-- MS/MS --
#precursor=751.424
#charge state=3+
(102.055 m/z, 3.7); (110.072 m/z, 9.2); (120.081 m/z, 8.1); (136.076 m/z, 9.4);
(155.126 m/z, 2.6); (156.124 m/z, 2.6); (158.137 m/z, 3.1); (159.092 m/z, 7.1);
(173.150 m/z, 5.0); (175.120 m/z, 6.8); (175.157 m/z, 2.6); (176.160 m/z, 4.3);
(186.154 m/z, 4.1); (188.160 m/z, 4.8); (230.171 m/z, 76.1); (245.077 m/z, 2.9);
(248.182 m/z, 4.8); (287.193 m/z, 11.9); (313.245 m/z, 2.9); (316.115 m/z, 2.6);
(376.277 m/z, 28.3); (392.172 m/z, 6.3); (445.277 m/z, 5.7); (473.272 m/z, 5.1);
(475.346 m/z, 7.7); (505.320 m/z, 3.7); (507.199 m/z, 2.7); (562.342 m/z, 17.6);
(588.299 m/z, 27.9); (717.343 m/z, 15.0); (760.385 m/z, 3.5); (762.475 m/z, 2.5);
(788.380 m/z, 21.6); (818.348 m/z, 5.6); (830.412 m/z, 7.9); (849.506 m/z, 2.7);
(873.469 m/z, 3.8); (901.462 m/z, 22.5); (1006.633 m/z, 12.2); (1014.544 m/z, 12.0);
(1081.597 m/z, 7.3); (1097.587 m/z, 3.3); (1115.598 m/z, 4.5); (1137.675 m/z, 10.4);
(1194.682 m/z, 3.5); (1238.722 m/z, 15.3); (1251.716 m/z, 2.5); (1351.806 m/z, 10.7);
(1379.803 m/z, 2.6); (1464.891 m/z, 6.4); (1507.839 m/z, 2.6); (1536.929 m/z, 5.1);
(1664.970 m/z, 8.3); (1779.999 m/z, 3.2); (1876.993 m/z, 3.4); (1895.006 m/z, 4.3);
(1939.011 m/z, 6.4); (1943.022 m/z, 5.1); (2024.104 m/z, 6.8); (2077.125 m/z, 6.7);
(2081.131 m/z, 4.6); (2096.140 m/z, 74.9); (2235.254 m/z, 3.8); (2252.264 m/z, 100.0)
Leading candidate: (+229.16)-GWDEALLTMSK(+229.16)GEK(+229.16) - 99%
PTMs: a TMT 6/10/11-plex tag on the N-terminus, a TMT 6/10/11-plex tag on K11 and a TMT 6/10/11-plex tag on K14 | Explained intensity: 65% | Protein match: Peptidyl-prolyl cis-trans isomerase FKBP3 (FKBP3, Q00688) | Order not fixed by the main ion series: S10-K11
Assigned peaks:
ion	m/z
prec	2252.264
cleaved tag	230.171
y1	376.277
b3	588.299
b6	901.462
b5	788.380
y3	562.342
y7	1238.722
b4	717.343
y5	1006.633
b7	1014.544
b1	287.193
y8	1351.806
y6	1137.675
y11	1664.970
immonium W	159.092
y9	1464.891
a2	445.277
b2	473.272
b8	1115.598
a6	873.469
y2	505.320
immonium E	102.055
a5	760.385
b13	1876.993
b8-H2O	1097.587
y12	1779.999
int. DEA	316.115

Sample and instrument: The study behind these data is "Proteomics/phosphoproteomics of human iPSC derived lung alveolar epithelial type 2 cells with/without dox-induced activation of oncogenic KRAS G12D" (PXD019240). The analysed material came from Homo sapiens. Experimental condition: strain: iPSC line with NKX2-1 GFP and SFTPC tdTomato reporters; material: iPSC-derived alveolar epithelial type 2 cells; genotype: doxycycline-inducible KRAS G12D in AAVS1; extract: whole proteome; tmt mix: doxycycline vs vehicle. Digested with trypsin. MS instrument: Q Exactive HF-X. Where isotope peaks gave a fragment's charge, it was converted to its singly charged m/z.